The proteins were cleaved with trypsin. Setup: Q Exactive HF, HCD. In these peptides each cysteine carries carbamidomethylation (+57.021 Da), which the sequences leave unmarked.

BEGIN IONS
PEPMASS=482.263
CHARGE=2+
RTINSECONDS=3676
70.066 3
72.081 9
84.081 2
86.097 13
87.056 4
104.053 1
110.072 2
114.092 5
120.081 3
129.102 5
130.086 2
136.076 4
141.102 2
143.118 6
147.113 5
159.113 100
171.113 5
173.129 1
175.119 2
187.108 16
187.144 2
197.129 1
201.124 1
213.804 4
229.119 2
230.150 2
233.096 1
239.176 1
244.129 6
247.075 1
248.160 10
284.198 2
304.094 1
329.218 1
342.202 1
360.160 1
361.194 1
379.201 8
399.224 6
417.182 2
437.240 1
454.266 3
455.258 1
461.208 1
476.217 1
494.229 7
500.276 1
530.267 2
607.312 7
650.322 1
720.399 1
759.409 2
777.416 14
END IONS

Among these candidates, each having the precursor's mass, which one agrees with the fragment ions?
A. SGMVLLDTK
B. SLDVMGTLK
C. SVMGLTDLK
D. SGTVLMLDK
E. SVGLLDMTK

SVGLLDMTK, candidate E. Matched b and y ions by option: 2 for A, 2 for B, 3 for C, 1 for D and 9 for E.

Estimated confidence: 99%
Identified fragments: 159.11 -> a2+, 187.11 -> b2+, 777.42 -> y7+, 86.10 -> immonium L/I, 248.16 -> y2+, 72.08 -> immonium V, 379.20 -> y3+, 607.31 -> y5+, 494.23 -> y4+, 143.12 -> internal-GL-CO, 244.13 -> b3+, 399.22 -> internal-GLLD, 129.10 -> y1-H2O+, 147.11 -> y1+, 171.11 -> internal-GL, 229.12 -> internal-LD, 284.20 -> internal-GLL, 84.08 -> immonium K-NH3, 230.15 -> y2-H2O+, 130.09 -> y1-NH3+, 759.41 -> y7-H2O+, 461.21 -> internal-LDMT, 361.19 -> y3-H2O+, 201.12 -> internal-LD-CO, 342.20 -> internal-LLD, 247.08 -> internal-DM, 476.22 -> y4-H2O+, 233.10 -> internal-MT, 720.40 -> y6+, 360.16 -> internal-LDM, 104.05 -> immonium M